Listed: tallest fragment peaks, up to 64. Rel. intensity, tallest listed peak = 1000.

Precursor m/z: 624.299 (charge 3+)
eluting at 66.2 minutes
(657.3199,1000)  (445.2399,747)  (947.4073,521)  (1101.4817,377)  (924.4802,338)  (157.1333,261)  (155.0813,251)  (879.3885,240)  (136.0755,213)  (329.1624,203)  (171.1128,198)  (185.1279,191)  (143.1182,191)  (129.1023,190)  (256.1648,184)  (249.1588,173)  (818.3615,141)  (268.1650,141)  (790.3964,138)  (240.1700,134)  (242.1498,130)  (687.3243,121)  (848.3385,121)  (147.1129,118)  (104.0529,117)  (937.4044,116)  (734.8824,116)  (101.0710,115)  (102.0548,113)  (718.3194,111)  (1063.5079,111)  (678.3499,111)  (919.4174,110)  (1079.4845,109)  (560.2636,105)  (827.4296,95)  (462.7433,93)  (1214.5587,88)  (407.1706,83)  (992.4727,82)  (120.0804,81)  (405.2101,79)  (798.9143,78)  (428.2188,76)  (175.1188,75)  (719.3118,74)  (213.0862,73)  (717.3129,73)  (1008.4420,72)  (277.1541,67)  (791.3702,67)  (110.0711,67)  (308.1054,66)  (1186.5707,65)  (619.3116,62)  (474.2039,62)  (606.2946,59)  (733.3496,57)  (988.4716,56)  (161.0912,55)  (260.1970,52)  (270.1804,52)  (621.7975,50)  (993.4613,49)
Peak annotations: y6 = 657.3199, y4 = 445.2399, b8 = 947.4073, b10 = 1101.4817, y9 = 924.4802, int(PG) = 155.0813, y6²⁺ = 329.1624, a2 = 129.1023, b7 = 818.3615, int(PGI) = 268.1650, b6 = 687.3243, y1 = 147.1129, imm. M = 104.0529, imm. E = 102.0548, a8 = 919.4174, y5 = 560.2636, y8 = 827.4296, y9²⁺ = 462.7433, b11 = 1214.5587, y8-H2O²⁺ = 405.2101, b4 = 428.2188, int(PD) = 213.0862, y14-H2O²⁺ = 791.3702, a11 = 1186.5707, b8²⁺ = 474.2039
Proposed peptide: VGDRVC[Carbamidomethyl]MEPGIPDPNSK
Match probability: 0.99
PTMs: carbamidomethylation on C6
Monoisotopic mass: 1869.8713 Da
Share of listed intensity explained: 55%
Cleavages seen: 10 of 16
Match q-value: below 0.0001
Observed mass: 1869.875 Da
Another precursor seems to contribute: AVAAGM[Oxidation]NPM[Oxidation]DLK (2+), giving b2 = 171.1128, b3 = 242.1498, y2 = 260.1970, y5 = 619.3116, y6 = 733.3496, y9 = 1008.4420, y10 = 1079.4845

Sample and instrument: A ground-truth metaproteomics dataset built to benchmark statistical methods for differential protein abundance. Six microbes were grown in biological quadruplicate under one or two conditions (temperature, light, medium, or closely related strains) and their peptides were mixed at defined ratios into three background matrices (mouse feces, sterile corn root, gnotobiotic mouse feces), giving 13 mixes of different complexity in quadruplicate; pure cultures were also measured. Digestion of the proteins employed trypsin. Fragmentation: HCD; instrument: Orbitrap Exploris 480.